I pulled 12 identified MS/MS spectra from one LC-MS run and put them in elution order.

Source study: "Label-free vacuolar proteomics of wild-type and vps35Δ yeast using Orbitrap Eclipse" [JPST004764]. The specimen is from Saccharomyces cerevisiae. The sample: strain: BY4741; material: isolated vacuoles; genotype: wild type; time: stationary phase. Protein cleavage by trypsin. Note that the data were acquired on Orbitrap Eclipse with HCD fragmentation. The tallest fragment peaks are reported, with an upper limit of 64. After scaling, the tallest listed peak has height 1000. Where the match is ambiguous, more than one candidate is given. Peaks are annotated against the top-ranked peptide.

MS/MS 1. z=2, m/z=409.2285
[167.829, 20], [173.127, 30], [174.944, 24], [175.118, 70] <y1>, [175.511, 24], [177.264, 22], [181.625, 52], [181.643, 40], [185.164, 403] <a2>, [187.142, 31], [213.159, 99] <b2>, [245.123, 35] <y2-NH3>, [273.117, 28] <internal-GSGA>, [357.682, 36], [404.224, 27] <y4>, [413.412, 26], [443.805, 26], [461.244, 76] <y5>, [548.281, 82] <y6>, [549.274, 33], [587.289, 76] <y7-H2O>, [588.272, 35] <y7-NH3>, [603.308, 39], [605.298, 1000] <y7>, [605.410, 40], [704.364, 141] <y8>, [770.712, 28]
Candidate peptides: {"LVGSGAASR": "99%"}

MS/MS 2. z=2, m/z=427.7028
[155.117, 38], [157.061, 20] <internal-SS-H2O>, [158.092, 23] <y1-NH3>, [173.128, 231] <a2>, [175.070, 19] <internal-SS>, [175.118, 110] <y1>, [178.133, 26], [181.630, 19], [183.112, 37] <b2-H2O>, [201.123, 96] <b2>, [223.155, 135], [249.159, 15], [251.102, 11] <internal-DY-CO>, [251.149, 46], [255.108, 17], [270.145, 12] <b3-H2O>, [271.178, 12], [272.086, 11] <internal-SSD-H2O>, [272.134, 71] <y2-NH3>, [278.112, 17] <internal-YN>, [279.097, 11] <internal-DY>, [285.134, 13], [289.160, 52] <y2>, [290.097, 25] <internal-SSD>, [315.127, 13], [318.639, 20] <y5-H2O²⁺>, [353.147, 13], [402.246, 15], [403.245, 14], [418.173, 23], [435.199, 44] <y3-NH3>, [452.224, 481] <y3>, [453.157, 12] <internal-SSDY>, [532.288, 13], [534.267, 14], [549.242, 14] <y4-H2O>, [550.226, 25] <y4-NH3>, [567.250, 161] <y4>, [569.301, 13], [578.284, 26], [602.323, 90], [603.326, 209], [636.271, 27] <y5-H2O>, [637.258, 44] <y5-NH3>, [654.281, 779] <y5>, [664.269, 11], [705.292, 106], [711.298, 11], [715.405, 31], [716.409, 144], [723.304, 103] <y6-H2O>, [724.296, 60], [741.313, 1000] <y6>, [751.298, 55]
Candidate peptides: {"LSSDYNR": "99%"}

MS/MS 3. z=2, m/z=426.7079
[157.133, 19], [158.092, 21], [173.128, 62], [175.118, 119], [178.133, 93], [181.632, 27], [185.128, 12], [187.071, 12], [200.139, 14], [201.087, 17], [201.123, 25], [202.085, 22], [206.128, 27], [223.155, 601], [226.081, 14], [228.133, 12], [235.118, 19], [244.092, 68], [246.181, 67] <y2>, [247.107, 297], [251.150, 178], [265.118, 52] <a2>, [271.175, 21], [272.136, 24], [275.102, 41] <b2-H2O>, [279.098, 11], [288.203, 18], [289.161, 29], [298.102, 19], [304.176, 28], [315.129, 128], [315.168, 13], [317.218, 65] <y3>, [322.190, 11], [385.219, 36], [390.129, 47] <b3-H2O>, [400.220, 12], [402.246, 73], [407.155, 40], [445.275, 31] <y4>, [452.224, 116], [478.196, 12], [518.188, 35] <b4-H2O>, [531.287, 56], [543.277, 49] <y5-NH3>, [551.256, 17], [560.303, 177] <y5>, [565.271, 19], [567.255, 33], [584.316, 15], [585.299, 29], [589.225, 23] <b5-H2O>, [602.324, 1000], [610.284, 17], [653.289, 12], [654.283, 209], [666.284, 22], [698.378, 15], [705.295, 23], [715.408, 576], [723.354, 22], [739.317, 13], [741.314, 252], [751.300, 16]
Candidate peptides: {"EYDQAVK": "90%"}
Apparently also in the isolation window: LSSDYNR, 2+, precursor 427.70. Ions: 175.12 = y1, 201.12 = b2, 289.16 = y2, 452.22 = y3, 567.26 = y4, 654.28 = y5, 741.31 = y6

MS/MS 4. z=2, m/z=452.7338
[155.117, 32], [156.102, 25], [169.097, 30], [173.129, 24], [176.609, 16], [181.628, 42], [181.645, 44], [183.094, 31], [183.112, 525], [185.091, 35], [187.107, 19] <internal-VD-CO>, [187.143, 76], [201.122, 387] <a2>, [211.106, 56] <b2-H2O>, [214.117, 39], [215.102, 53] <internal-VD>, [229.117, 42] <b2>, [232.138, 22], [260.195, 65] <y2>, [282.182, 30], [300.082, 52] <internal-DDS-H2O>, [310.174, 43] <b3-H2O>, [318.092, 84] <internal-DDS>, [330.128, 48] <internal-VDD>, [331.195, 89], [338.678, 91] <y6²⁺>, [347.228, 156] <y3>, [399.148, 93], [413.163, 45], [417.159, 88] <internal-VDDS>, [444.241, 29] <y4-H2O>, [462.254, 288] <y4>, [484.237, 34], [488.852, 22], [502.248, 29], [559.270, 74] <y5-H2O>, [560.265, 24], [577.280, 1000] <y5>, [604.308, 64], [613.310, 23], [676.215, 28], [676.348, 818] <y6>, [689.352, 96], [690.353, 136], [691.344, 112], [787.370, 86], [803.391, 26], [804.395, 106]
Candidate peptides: {"EVVDDSIK": "99%"}

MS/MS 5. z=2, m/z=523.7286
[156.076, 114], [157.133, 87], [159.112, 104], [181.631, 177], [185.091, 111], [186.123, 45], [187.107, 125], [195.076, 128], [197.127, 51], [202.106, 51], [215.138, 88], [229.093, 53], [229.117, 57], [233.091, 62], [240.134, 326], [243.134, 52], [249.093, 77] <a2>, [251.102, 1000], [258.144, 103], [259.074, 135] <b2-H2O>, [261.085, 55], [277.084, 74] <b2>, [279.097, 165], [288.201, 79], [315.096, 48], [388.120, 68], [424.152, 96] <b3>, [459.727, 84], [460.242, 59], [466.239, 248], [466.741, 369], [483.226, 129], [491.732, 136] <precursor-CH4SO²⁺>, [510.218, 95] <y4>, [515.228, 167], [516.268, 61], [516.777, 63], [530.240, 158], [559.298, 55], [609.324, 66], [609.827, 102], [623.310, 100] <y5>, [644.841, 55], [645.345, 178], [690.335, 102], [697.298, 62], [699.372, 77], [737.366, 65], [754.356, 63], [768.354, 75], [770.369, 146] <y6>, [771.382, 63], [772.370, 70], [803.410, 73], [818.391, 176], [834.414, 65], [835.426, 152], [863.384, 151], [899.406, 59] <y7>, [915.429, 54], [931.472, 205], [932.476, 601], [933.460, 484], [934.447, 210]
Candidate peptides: {"M(+15.99)EFIESM(+15.99)K": "90%"}

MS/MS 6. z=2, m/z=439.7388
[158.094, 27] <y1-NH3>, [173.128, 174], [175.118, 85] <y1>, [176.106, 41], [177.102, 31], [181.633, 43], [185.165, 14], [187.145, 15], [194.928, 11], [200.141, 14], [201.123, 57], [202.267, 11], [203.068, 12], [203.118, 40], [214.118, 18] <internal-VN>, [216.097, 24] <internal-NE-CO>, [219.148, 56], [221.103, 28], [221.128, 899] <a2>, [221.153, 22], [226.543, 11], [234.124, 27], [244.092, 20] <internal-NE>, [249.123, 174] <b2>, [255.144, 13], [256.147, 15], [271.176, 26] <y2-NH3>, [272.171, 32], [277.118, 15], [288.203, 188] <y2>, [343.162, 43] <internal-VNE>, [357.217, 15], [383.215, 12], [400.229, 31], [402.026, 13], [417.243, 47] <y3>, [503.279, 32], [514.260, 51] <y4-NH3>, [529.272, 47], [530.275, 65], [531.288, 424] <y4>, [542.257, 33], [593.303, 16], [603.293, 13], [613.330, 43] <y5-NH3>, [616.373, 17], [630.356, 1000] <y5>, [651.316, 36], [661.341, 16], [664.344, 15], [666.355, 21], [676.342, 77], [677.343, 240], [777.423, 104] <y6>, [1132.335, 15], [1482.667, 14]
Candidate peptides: {"TFVNEIR": "99%"}

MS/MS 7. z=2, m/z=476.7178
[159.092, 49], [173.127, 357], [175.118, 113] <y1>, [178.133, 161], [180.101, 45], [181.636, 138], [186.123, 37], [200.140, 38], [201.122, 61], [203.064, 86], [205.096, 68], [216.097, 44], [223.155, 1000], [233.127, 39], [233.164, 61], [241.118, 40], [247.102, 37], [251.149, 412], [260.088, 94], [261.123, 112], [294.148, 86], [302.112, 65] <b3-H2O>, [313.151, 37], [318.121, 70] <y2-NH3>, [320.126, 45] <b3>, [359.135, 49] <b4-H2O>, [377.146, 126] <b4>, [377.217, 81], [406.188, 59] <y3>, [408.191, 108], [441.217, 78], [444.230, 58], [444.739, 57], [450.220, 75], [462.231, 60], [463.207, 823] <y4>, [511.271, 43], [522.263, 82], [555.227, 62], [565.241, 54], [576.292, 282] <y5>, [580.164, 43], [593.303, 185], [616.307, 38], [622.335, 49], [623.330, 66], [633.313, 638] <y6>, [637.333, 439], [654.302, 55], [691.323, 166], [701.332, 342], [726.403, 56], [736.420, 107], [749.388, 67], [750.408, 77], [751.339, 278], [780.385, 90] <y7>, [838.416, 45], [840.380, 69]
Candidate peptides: {"GDFGIGAC(+57.02)R": "99%"}

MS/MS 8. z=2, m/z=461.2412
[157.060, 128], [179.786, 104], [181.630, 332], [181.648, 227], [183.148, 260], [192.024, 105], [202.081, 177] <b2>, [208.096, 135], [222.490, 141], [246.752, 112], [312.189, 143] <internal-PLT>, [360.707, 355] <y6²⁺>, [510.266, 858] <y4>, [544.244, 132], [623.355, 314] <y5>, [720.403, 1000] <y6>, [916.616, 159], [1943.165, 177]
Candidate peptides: {"SNPLTFSR": "90%"}

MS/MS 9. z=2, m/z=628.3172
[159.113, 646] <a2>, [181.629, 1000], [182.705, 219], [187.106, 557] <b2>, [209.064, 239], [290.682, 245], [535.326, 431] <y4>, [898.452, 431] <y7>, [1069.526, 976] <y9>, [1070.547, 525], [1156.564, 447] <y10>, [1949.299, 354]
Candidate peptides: {"VSGNSFEFIQK": "90%"}

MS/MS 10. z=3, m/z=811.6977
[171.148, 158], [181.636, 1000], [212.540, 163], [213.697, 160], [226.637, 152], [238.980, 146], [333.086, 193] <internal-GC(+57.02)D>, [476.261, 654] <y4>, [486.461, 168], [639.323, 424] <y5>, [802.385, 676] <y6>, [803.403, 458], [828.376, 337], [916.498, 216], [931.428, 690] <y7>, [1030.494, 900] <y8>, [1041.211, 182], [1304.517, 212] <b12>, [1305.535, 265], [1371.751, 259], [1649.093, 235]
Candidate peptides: {"YHGEVEIGC(+57.02)DGSVVEYYPGFR": "90%"}

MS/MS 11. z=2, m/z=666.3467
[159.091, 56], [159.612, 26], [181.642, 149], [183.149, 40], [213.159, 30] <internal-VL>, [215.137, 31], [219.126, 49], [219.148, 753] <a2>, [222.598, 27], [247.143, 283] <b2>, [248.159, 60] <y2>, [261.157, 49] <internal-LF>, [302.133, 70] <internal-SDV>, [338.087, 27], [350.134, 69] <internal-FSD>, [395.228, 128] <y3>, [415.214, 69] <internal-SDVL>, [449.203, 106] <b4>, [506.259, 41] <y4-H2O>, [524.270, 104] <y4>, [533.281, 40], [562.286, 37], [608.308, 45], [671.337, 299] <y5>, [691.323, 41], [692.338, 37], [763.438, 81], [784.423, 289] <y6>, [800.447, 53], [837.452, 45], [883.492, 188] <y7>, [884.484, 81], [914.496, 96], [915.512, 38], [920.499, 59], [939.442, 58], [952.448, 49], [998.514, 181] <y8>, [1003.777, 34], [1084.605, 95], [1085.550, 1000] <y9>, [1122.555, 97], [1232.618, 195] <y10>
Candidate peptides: {"VFSDVLFEFTK": "99%"}

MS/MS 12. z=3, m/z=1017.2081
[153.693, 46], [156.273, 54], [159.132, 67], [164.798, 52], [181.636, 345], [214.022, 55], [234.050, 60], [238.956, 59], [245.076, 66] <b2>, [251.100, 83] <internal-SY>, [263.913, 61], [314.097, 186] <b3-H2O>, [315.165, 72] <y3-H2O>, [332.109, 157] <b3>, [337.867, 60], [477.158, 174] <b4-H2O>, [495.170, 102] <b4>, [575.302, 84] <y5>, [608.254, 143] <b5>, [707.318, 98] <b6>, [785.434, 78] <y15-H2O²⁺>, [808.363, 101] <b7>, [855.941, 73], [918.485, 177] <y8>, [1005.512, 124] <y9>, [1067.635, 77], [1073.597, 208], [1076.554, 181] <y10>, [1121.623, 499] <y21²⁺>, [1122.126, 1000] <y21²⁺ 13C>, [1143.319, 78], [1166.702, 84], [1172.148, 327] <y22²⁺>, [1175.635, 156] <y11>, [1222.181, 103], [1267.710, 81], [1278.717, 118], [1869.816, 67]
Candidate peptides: {"DESYLVTPPPLHIEGILVASPFVELEGK": "90%"}